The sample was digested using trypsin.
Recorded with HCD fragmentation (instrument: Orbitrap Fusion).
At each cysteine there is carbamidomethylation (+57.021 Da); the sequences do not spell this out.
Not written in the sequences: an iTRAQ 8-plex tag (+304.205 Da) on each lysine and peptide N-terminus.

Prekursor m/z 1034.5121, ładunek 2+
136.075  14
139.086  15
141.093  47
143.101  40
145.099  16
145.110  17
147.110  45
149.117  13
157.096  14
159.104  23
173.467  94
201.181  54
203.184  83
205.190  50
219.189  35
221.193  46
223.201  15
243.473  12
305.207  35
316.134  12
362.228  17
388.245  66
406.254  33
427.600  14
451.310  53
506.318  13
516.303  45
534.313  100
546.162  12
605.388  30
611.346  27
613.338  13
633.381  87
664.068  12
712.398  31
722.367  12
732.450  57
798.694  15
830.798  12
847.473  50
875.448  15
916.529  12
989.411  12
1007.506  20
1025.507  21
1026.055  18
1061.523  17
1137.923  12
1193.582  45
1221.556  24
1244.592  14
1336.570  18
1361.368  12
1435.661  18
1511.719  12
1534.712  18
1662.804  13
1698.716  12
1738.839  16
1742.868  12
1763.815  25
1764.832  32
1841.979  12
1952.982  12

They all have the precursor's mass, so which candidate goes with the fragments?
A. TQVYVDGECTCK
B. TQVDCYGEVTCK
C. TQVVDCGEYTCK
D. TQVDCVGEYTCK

C; TQVVDCGEYTCK.

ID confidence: 99%
What each peak is: [(136.08, "immonium Y"), (406.25, "b1"), (451.31, "y1"), (506.32, "a2"), (516.30, "b2-18"), (534.31, "b2"), (605.39, "a3"), (611.35, "y2"), (633.38, "b3"), (712.40, "y3"), (732.45, "b4"), (847.47, "b5"), (875.45, "y4"), (1007.51, "b6"), (1025.51, "p-18^2"), (1061.52, "y6"), (1193.58, "b8"), (1221.56, "y7"), (1336.57, "y8"), (1435.66, "y9"), (1534.71, "y10"), (1662.80, "y11")]